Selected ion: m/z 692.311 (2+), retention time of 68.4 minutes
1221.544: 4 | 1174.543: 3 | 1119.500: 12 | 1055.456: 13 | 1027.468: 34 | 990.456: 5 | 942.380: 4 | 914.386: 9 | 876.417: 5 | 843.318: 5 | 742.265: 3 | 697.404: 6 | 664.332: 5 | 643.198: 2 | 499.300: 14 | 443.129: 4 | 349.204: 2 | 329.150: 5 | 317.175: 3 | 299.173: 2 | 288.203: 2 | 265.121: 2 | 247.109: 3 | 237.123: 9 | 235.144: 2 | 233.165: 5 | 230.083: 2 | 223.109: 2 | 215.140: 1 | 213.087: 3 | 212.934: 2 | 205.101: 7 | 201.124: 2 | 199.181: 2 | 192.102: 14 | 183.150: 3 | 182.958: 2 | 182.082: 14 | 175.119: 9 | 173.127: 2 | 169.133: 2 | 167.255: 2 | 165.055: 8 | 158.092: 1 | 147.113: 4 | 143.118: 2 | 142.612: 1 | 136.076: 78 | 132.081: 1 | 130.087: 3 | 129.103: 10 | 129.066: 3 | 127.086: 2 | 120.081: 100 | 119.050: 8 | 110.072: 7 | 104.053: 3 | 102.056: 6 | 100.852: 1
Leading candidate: YTENPDTVLFY with a sodium ion in place of a proton (+21.982 Da) (unlocalised) (fairly high)
Protein: ABC transporter, solute-binding protein (FUT82_03370, A0A0B7GUR3)
Observed mass: 1382.607 Da
Fragment ions: 120.081 [immonium F], 136.076 [immonium Y], 1027.468 [a9], 182.082 [y1], 1055.456 [b9], 1119.500 [y9], 914.386 [a8], 237.123 [a2], 102.056 [immonium E], 843.318 [b7], 329.150 [y2], 876.417 [y7], 990.456 [y8], 942.380 [b8], 247.109 [b2-18], 742.265 [b6], 201.124 [TV internal], 173.127 [TV-28 internal], 265.121 [b2]

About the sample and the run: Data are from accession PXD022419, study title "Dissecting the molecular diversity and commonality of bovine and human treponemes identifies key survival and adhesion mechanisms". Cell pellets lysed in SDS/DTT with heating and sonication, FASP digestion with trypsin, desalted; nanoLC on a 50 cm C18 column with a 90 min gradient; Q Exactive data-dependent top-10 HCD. Sample details: material: cell pellet. Enzymatic digestion was performed using trypsin. The instrument was Q Exactive.